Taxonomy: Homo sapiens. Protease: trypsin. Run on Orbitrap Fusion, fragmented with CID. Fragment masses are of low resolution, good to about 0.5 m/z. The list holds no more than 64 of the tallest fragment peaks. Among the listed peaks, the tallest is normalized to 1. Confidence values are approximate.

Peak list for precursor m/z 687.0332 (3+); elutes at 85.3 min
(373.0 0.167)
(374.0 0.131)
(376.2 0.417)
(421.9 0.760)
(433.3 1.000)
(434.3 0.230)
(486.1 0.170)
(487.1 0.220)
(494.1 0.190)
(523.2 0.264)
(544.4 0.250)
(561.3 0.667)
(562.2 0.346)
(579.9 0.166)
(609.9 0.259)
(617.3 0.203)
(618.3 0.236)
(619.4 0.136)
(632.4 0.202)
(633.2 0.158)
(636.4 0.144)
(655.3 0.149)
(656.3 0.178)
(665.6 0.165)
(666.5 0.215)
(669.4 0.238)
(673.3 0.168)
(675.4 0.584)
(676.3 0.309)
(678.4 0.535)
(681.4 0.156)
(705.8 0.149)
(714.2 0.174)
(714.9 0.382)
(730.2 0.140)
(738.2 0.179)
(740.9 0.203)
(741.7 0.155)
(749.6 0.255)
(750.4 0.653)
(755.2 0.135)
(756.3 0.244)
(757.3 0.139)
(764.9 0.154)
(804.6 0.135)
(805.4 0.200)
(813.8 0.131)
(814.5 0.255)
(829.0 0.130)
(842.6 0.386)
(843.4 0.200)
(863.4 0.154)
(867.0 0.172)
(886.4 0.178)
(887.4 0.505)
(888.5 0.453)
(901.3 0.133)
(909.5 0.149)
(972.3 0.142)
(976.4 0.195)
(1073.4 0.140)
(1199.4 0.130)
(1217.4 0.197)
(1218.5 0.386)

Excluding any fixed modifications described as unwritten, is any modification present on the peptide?
Yes. To report: a TMT 6/10/11-plex tag on K20.

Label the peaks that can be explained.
[(376.2, "y1 +K[TMT6plex]"), (433.3, "y2 +G"), (561.3, "y3 +Q"), (632.4, "y4 +A"), (421.9, "y6^2 +PL"), (579.9, "y10^2"), (730.2, "y14^2"), (1073.4, "b12"), (740.9, "b17-H2O^2"), (842.6, "b19^2 or y6"), (434.3, "y2+i")]

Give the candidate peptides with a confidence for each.
TLLTGDGGGEATGSPLAQGK[TMT6plex]
Match probability: 99%